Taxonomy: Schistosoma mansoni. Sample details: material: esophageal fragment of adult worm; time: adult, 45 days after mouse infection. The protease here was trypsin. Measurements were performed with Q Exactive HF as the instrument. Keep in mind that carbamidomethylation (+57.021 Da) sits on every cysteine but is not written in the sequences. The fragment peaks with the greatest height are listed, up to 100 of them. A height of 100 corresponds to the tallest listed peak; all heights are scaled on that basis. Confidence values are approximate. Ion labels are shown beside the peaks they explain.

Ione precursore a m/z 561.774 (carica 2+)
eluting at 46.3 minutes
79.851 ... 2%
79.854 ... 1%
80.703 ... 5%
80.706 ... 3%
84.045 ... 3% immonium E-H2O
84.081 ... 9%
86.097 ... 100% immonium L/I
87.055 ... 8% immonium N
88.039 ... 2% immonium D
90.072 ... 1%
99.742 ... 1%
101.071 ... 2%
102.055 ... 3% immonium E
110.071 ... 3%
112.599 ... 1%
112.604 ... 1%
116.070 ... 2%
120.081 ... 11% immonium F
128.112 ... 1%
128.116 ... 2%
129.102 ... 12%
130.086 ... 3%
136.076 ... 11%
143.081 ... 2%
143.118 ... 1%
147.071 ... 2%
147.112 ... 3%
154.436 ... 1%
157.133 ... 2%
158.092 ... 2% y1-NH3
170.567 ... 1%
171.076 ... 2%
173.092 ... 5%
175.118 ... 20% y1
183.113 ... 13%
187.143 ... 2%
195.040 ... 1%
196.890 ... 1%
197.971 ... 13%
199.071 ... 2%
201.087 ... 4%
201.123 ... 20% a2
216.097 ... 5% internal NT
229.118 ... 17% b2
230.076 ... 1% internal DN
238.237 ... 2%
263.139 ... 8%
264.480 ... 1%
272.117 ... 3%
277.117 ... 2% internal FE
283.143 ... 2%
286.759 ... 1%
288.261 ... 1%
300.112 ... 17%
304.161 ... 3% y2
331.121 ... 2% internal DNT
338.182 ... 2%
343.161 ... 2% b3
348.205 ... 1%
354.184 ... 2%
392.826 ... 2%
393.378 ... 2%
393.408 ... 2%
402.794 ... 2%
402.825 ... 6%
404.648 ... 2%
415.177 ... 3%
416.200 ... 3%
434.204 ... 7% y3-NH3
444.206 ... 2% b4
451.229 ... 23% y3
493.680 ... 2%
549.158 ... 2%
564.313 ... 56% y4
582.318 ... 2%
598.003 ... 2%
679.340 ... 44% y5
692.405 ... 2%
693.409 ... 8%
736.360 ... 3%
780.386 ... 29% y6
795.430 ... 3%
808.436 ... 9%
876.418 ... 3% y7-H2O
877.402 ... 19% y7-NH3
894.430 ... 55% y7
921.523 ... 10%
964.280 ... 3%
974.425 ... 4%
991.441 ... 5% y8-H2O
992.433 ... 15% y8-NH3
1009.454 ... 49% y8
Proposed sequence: LDNTDIFER
Probability correct: 0.99
Not ruled out: none close
PTMs: none; Formula: C48H75N13O18; From protein: Striatin, putative (A0A3Q0KRZ7); Residues: 6-14; Observed mass: 1121.533 Da; Order not fixed by the main ion series: none